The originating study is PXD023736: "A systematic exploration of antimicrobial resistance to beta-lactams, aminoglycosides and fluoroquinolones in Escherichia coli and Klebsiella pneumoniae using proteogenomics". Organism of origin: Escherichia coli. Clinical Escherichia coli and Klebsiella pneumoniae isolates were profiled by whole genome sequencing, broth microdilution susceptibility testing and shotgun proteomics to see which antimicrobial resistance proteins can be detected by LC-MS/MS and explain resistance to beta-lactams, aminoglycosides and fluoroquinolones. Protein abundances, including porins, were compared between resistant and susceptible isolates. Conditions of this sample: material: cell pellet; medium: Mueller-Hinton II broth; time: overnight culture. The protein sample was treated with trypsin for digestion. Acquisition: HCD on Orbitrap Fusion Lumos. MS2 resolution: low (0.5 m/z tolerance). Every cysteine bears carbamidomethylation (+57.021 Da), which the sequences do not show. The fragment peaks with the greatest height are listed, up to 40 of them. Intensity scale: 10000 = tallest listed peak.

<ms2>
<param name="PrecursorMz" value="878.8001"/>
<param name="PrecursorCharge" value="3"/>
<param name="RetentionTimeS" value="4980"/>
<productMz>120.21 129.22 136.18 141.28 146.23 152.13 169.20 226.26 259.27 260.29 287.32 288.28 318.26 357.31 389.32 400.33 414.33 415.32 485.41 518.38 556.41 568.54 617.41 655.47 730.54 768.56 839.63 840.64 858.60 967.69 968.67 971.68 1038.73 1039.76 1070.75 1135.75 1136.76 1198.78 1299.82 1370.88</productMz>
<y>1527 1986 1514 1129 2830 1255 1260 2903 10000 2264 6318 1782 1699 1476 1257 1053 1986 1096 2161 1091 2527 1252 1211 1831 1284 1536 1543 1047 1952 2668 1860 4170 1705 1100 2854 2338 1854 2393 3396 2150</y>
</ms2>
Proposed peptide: [Delta:H(2)C(2)]-LFIDNFDKYTDTPAGAALVAAGPKL, probability 0.80
Neutral mass: 2633.378 Da
Labelled peaks: a2 (259.27) | b2 (287.32) | y11 (967.69) | y6 (556.41) | y13 (1135.75) | y2 (260.29) | y5 (485.41) | y4 (414.33) | y11 M+1 (968.67) | y13 M+1 (1136.76) | y7 (655.47) | y12 (1038.73) | y9 (839.63) | y8 (768.56) | imm. F (120.21) | imm. Y (136.18) | y3 (357.31) | y13++ (568.54) | y12 M+1 (1039.76) | b3 (400.33) | y9 M+1 (840.64)